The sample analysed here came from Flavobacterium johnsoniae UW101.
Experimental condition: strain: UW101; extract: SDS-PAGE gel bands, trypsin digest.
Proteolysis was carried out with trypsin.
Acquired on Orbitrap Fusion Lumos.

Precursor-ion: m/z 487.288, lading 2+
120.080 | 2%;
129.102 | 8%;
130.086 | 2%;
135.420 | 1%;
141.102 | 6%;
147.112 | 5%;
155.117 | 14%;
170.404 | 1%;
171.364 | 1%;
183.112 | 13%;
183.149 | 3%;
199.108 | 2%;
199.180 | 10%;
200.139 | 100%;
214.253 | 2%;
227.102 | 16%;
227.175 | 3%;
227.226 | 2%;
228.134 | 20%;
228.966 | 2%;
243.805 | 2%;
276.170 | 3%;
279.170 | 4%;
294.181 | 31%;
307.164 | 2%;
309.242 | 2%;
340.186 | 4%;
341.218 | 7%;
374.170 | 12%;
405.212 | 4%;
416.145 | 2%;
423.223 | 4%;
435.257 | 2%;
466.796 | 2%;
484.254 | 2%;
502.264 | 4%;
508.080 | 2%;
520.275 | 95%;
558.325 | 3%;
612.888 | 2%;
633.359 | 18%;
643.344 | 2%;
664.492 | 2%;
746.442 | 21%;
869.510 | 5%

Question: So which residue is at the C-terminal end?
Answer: It is lysine (K).

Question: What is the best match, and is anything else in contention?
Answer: NIIIPEFK
Probability: 99%

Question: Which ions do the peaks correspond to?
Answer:
120.08,imm F
129.10,y1-H2O
130.09,y1-NH3
147.11,y1
199.11,internal PE-CO
199.18,internal II-CO
200.14,a2
227.10,internal PE
227.18,internal II
228.13,b2
276.17,y2-H2O
294.18,y2
340.19,internal IPE
341.22,b3
374.17,internal PEF
405.21,y3-H2O
423.22,y3
502.26,y4-H2O
520.28,y4
633.36,y5
746.44,y6

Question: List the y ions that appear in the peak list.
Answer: y1, y2, y3, y4, y5 and y6.